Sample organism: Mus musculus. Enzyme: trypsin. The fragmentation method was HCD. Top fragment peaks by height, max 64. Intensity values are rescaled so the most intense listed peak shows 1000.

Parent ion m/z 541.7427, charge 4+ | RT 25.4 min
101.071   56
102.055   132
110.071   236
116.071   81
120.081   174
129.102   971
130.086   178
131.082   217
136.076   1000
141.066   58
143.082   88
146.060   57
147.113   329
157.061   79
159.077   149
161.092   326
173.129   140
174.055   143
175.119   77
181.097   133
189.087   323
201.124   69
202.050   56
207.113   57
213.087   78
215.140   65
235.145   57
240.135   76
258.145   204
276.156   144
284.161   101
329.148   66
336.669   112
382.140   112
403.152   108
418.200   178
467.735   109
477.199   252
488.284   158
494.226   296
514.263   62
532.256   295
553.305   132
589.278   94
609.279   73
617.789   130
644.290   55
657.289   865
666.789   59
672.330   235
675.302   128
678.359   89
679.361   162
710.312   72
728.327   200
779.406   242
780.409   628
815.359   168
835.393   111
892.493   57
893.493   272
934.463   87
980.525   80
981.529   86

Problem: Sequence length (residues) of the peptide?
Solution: Residues: 17.

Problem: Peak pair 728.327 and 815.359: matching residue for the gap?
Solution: The gap equals 87.032 and corresponds to serine (S), which has a residue mass of 87.032.

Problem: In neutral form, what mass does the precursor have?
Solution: Mass (neutral) 2162.942 Da, computed as (m/z − 1.00728) × 4.

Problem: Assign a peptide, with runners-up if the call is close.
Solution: KC(cam)VFHYVENGDSAYW(diox)EK (high, 90%)

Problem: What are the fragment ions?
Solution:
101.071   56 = unknown
102.055   132 = imm(E)
110.071   236 = imm(H)
116.071   81 = unknown
120.081   174 = imm(F)
129.102   971 = y1-H2O
130.086   178 = y1-NH3
131.082   217 = int(SA-CO)
136.076   1000 = imm(Y)
141.066   58 = int(SA-H2O)
143.082   88 = unknown
146.060   57 = unknown
147.113   329 = y1
157.061   79 = unknown
159.077   149 = int(SA)
161.092   326 = unknown
173.129   140 = unknown
174.055   143 = unknown
175.119   77 = unknown
181.097   133 = unknown
189.087   323 = unknown
201.124   69 = unknown
202.050   56 = unknown
207.113   57 = unknown
213.087   78 = unknown
215.140   65 = unknown
235.145   57 = unknown
240.135   76 = unknown
258.145   204 = y2-H2O
276.156   144 = y2
284.161   101 = unknown
329.148   66 = y4 2+
336.669   112 = b5 2+
382.140   112 = int(YW(diox))
403.152   108 = unknown
418.200   178 = b6 2+
467.735   109 = b7 2+
477.199   252 = y3-NH3
488.284   158 = unknown
494.226   296 = y3
514.263   62 = unknown
532.256   295 = b8 2+
553.305   132 = unknown
589.278   94 = b9 2+
609.279   73 = b10-NH3 2+
617.789   130 = b10 2+
644.290   55 = unknown
657.289   865 = y4
666.789   59 = b11-NH3 2+
672.330   235 = b5
675.302   128 = b11 2+
678.359   89 = unknown
679.361   162 = unknown
710.312   72 = y5-H2O
728.327   200 = y5
779.406   242 = unknown
780.409   628 = unknown
815.359   168 = y6
835.393   111 = b6
892.493   57 = unknown
893.493   272 = unknown
934.463   87 = b7
980.525   80 = unknown
981.529   86 = unknown

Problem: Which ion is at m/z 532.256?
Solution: m/z 532.256 is identified as b8 2+, representing the first 8 residues (KCVFHYVE), charge 2+.

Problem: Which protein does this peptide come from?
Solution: Complement factor H (Cfh, P06909), residues 388 to 404; the same sequence is also encoded elsewhere (other genes: 1).